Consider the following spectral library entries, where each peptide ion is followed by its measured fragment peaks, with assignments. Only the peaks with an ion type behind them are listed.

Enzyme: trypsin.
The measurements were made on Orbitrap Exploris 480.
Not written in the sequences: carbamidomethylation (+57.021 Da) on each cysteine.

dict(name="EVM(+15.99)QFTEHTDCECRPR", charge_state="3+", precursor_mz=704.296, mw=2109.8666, mz=[120.081,175.119,201.123,211.108,229.118,272.172,276.134,312.155,358.142,375.168,376.153,423.170,486.198,496.705,588.297,628.259,721.801,795.326,859.366,877.378,932.874,933.377,941.884,1093.455,1230.508,1359.548,1443.572,1460.597,1590.648,1607.665,1718.699,1735.725,1818.760,1882.760], y=[1,2,27,3,6,5,1,1,21,5,3,1,5,2,8,3,4,3,7,32,1,2,2,11,35,23,6,95,13,100,75,72,73,53], annotation=["F immonium","y1","a2","b2-18","b2","y2","internal QF","b3-64","b3-18","internal VM(+15.99)Q","b3","internal M(+15.99)QF","b4-18","y7^2+","y4","y14^3+","y11-18^2+","y12-18^2+","y6-18","y6","y14-18^2+","y14-17^2+","y14^2+","y8","y9","y10","y11-17","y11","y12-17","y12","y13-17","y13","y14-64","y14"])
Confidence: very high

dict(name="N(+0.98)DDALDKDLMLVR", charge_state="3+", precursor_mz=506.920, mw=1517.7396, mz=[157.134,158.093,159.076,175.119,185.128,187.071,201.123,203.063,229.119,231.061,244.130,257.160,274.186,300.156,302.100,346.087,359.156,387.271,389.133,399.114,417.123,472.239,518.312,542.815,631.395,645.233,746.421,773.342,870.346,874.523,888.361,989.542,1001.445,1102.627,1173.664,1270.678,1288.687,1403.730], y=[13,5,16,51,6,13,6,26,7,58,18,6,28,5,9,34,7,73,5,5,12,10,83,5,57,5,82,6,7,66,34,100,5,62,59,8,74,42], annotation=["internal AL-28","y1-17","internal DA-28","y1","internal AL","internal DA","internal LD-28","a2","internal LD","b2","internal DK","y2-17","y2","internal DAL","internal DDA","b3","internal DKD","y3","a4","b4-18","b4","internal LDKD","y4","y9-18^2+","y5","b6","y6","b7","b8-18","y7","b8","y8","b9","y9","y10","y11-18","y11","y12"])
Confidence: high

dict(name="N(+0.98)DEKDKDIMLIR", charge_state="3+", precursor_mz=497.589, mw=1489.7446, mz=[175.119,203.066,217.137,231.061,245.134,271.177,288.204,357.157,366.166,372.223,401.286,414.674,444.769,491.915,532.327,557.822,566.333,622.346,645.416,760.439,828.331,846.352,1242.680,1490.749], y=[33,8,7,11,4,8,23,5,5,3,74,9,4,8,100,4,9,1,32,13,7,45,18,25], annotation=["y1","a2","internal IM-28","b2","internal IM","y2-17","y2","b6-18^2+","b6^2+","internal KDK","y3","b7-18^2+","y7^2+","precursor-17^3+","y4","y9-17^2+","y9^2+","y10-17^2+","y5","y6","b7-18","b7","y10-18","precursor"])
Confidence: very high